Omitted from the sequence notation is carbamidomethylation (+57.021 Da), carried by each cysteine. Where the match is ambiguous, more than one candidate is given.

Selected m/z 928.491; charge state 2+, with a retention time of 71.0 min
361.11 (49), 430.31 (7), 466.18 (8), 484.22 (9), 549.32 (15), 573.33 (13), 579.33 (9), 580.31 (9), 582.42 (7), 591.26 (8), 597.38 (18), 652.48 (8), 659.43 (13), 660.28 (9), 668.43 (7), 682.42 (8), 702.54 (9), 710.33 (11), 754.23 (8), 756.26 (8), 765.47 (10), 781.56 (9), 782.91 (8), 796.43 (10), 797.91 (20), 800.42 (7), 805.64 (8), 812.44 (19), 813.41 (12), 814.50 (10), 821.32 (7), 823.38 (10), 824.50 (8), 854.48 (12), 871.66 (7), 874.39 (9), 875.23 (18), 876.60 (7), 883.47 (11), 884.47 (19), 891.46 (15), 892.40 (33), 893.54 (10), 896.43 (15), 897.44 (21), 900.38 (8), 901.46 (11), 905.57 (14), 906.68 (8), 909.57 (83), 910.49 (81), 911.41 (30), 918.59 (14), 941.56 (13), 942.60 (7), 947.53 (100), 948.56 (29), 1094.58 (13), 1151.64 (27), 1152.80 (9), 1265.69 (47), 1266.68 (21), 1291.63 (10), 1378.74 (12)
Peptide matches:
1. YVNTLNGFPTTVTATTR (probable)
Mods: none
Matched intensity: 41%
Bonds covered: 6 of 16
Protein: Lipoprotein (MXAN_7039, Q1CWS1)
Location: 99-115
Cleavage: one end was not made by the enzyme
Order not shown by the fragments: Y1-T4, P9-V12, T13-R17
Peak labels:
mz,ion
430.31,y4-H2O
549.32,y5
573.33,b5-H2O
591.26,b5
891.46,b8-H2O
892.40,b8-NH3
893.54,b8-NH3 13C
909.57,b8
947.53,y9
948.56,y9 13C
1094.58,y10
1151.64,y11
1152.80,y11 13C
1265.69,y12
1266.68,y12 13C
1378.74,y13

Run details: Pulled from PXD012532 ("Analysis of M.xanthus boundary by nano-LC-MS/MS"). The sample is from Myxococcus xanthus DK 1622. Experimental condition: strain: DK1622; material: colony cells from interaction zone; medium: CTT agar (1.5%); pairing: wild type with wild type (non-boundary); genotype: wild type. Protease used: trypsin. Which instrument and fragmentation? LTQ Orbitrap Velos and CID. Fragment m/z values are accurate only to about 0.5.